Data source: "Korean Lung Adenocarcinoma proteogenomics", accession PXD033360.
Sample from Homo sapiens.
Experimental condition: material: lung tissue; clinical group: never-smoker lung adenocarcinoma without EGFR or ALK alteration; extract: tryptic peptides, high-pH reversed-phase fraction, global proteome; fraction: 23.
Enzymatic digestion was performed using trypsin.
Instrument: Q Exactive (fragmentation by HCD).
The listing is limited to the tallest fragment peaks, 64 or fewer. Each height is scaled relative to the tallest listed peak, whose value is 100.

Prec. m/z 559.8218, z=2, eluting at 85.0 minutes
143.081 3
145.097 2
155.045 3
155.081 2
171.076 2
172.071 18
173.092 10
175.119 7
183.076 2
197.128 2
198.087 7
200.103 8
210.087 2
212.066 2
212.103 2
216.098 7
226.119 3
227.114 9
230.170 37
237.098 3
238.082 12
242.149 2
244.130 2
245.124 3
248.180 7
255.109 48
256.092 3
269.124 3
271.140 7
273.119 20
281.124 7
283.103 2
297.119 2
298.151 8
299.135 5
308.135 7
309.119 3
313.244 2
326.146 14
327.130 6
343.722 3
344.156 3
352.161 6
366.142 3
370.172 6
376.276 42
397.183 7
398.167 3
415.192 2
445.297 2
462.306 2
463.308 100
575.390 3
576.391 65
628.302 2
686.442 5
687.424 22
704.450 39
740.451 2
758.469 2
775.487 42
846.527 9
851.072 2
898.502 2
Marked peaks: 376.276 y1; 463.308 y2; 576.391 y3; 704.450 y4; 775.487 y5; 846.527 y6; 172.071 b2; 273.119 b3; 344.156 b4; 415.192 b5; 445.297 y2-18; 686.442 y4-18; 687.424 y4-17; 343.722 y4-18^2; 155.045 b2-17; 255.109 b3-18; 256.092 b3-17; 326.146 b4-18; 327.130 b4-17; 397.183 b5-18; 398.167 b5-17; 245.124 a3; 143.081 int(AA); 145.097 int(TA-28); 155.081 int(TA-18); 173.092 int(TA); 198.087 int(NT-18); 200.103 int(AQ); 216.098 int(NT); 226.119 int(TAA-18); 242.149 int(QL); 244.130 int(TAA); 271.140 int(AAQ); 230.170 intact tag
Matches: {"GNTAAQLSK(+229.16)": 0.99}
Elemental formula: C44[13C]4H84N13[15N]O16; Error: -0.3 ppm; Explained intensity: 82%; Protein: Leukocyte elastase inhibitor (SERPINB1, P30740); Position in protein: 48-56; Order not shown by the fragments: G1-N2